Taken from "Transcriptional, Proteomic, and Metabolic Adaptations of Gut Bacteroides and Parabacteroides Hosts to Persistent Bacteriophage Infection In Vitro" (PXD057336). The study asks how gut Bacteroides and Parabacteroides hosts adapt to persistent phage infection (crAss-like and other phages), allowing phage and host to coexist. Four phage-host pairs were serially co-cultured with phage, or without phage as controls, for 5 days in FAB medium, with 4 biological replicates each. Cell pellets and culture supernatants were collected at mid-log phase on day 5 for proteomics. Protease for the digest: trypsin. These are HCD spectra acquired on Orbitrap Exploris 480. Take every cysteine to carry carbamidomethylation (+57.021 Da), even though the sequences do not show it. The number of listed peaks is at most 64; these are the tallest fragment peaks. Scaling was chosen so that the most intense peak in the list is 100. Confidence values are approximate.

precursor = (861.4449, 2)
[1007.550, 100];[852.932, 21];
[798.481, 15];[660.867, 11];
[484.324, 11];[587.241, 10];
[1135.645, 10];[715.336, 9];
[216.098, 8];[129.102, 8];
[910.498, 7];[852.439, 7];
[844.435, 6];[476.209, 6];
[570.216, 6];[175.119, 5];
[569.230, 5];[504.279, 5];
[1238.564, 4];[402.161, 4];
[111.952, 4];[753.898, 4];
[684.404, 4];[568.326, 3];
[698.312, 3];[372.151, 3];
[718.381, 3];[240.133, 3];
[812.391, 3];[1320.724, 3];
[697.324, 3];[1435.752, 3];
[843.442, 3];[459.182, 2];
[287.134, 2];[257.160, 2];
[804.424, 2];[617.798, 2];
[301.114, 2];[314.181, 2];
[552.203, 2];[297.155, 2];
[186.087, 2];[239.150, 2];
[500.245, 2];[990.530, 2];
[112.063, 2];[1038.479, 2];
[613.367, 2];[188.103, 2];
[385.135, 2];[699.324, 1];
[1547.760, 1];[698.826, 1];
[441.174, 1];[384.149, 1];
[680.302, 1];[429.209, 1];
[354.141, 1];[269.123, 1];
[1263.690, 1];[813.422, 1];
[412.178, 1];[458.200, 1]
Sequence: NTADGQKPPEAEPLVR
Certainty: near certain, 99%
Formula: C73H120N22O26
Error: +0.5 ppm
Bond coverage: 12 of 15
From protein: Flavodoxin family protein (DWX27_07495, A0A3E4KW21)
Taxon: Bacteroides intestinalis
Neutral mass: 1720.875 Da
Marked peaks: 175.119 y1 | 186.087 internal GQ | 188.103 a2 | 216.098 b2 | 257.160 y2-NH3 | 269.123 b3-H2O | 287.134 b3 | 301.114 internal DGQ | 314.181 internal GQK | 372.151 internal ADGQ | 384.149 b4-H2O | 385.135 b4-NH3 | 402.161 b4 | 429.209 internal DGQK | 441.174 b5-H2O | 459.182 b5 | 484.324 y4 | 504.279 y9^2 | 568.326 y10^2 | 569.230 b6-H2O | 570.216 b6-NH3 | 587.241 b6 | 613.367 y5 | 660.867 y12^2 | 684.404 y6 | 697.324 b7-H2O | 698.312 b7-NH3 | 715.336 b7 | 718.381 y13^2 | 753.898 y14^2 | 804.424 y15^2 | 812.391 b8 | 852.439 parent-H2O^2 | 852.932 parent-NH3^2 | 910.498 y8 | 990.530 y9-NH3 | 1007.550 y9 | 1038.479 b10 | 1135.645 y10 | 1238.564 b12 | 1320.724 y12 | 1435.752 y13 | 1547.760 b15